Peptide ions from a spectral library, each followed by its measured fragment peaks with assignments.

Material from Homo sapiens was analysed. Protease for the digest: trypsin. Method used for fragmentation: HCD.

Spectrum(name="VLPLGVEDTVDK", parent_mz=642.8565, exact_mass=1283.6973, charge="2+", mz_array=[91.9126, 110.0715, 120.0813, 129.1022, 130.0865, 136.0760, 147.1131, 157.0977, 159.0917, 171.1135, 171.1488, 175.1204, 183.1492, 185.1649, 211.1441, 213.1597, 214.1545, 226.1185, 262.1397, 268.1652, 310.2114, 313.2120, 339.2387, 361.2083, 367.2338, 462.2560, 488.2539, 496.2765, 502.2137, 528.3287, 536.7795, 577.2823, 583.2727, 593.3190, 601.2864, 611.3047, 656.4357, 688.3164, 694.3401, 706.3257, 712.3495, 793.4064, 805.3936, 811.4155, 829.3842, 835.3917, 844.4046, 862.4151, 926.4507, 928.5065, 975.4987, 981.4888, 985.4882, 1054.5474, 1072.5516], intensity_array=[2, 4, 2, 12, 4, 3, 6, 1, 2, 1, 4, 1, 58, 39, 29, 17, 4, 1, 7, 10, 5, 7, 7, 2, 6, 9, 2, 3, 2, 3, 90, 7, 3, 3, 2, 6, 1, 2, 2, 16, 3, 3, 9, 1, 1, 1, 2, 100, 6, 1, 34, 1, 1, 3, 38], label=["", "", "", "y1-H2O", "y1-NH3", "", "y1", "int(GV)", "", "int(LG)", "", "", "int(LP-CO)", "a2", "int(LP)", "b2", "", "", "y2", "int(PLG)", "b3", "", "", "y3", "int(PLGV)", "y4", "y9^2+", "int(PLGVE)", "", "", "y10^2+", "y5", "", "y11^2+", "", "int(PLGVED)", "", "y6-H2O", "", "y6", "", "", "y7", "", "", "", "y8-H2O", "y8", "", "", "y9", "", "", "y10-H2O", "y10"])
How sure: firm, 99%

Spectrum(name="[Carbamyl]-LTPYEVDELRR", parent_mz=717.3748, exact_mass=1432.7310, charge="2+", mz_array=[129.1023, 157.0973, 161.0744, 173.1286, 175.1191, 187.1442, 189.0694, 197.1286, 212.1398, 215.1391, 233.1285, 240.1342, 258.1452, 261.1235, 276.1552, 287.1772, 293.1141, 326.1710, 338.1707, 357.2502, 385.1903, 389.2384, 390.1662, 394.2240, 400.2554, 417.2448, 444.3045, 458.7466, 502.3230, 542.2451, 556.3210, 573.3463, 579.7983, 580.2904, 588.8041, 604.2617, 617.3147, 630.3215, 639.3280, 671.3476, 673.8575, 686.8633, 695.8696, 699.8530, 708.8602, 714.4031, 770.4159, 787.4416, 899.4583, 916.4857, 930.4753, 931.4793, 1002.4889, 1019.5107, 1020.4996, 1030.5428, 1062.5203, 1079.5454, 1116.5647, 1131.5990, 1158.5911, 1159.5759, 1176.6002, 1260.6177], intensity_array=[24, 31, 6, 5, 30, 9, 9, 4, 4, 12, 16, 6, 10, 13, 5, 14, 4, 7, 4, 5, 7, 4, 20, 12, 4, 4, 7, 4, 4, 5, 5, 24, 4, 17, 100, 10, 10, 4, 17, 9, 7, 9, 44, 4, 40, 16, 11, 6, 15, 6, 4, 10, 10, 4, 10, 4, 11, 6, 6, 6, 8, 20, 19, 4], label=["a1", "b1", "", "", "y1", "", "", "", "", "", "int(PY-CO)", "b2-H2O", "b2", "int(PY)", "", "", "int(YE)", "", "", "", "", "", "int(PYE)", "y6^2+", "", "", "y3", "y7^2+", "", "", "y4-NH3", "y4", "y9-H2O^2+", "y9-NH3^2+", "y9^2+", "int(PYEVD)", "", "b10^2+", "y10^2+", "y5-NH3", "", "", "", "", "precursor-NH3^2+", "", "y6-NH3", "y6", "y7-NH3", "y7", "", "", "", "", "", "", "y8-NH3", "y8", "", "", "y9-H2O", "y9-NH3", "y9", "y10-NH3"])
How sure: firm, 99%